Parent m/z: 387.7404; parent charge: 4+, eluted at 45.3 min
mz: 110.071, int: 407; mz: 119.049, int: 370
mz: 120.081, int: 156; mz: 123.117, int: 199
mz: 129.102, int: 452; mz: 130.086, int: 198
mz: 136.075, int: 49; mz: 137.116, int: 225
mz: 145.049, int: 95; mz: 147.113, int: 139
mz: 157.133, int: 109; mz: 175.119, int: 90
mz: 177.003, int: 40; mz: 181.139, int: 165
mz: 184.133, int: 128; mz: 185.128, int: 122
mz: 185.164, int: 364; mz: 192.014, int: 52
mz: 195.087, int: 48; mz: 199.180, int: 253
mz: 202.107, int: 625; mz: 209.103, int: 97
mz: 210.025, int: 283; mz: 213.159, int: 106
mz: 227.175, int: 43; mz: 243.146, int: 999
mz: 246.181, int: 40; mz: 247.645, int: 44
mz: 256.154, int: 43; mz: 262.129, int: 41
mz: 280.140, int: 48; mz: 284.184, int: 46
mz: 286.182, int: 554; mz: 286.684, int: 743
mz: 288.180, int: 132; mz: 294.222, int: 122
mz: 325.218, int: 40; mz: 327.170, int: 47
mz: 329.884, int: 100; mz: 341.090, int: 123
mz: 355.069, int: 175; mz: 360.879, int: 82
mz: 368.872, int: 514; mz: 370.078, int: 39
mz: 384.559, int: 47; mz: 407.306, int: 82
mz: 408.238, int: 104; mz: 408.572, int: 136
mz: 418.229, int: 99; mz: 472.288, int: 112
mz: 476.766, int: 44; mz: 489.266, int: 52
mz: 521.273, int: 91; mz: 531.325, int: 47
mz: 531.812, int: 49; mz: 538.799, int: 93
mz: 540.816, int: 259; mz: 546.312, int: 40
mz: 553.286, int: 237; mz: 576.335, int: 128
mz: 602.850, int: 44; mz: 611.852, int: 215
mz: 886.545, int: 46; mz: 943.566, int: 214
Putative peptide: VLIAAHGNSLRGIVK
Estimated confidence: 99%
Calculated monoisotopic mass: 1546.9307 Da | Matched intensity: 29% | Bond coverage: 8 of 14 | Observed mass: 1546.932 Da
Explained peaks:
y1-H2O 129.102
imm(H) 110.071
a2 185.164
y10++ 540.816
y12++ 611.852
y9 943.566
y1-NH3 130.086
y1 147.113
y12+++ 13C 408.572
y11++ 576.335
y9++ 472.288
b2 213.159
y12+++ 408.238
y10+++ 360.879
y10-H2O++ 531.812
int(AAH) 280.140
y11+++ 384.559
y8 886.545
y12-H2O++ 602.850
y2 246.181

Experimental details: Sample from Homo sapiens. enzyme=trypsin. The spectra were recorded with HCD fragmentation.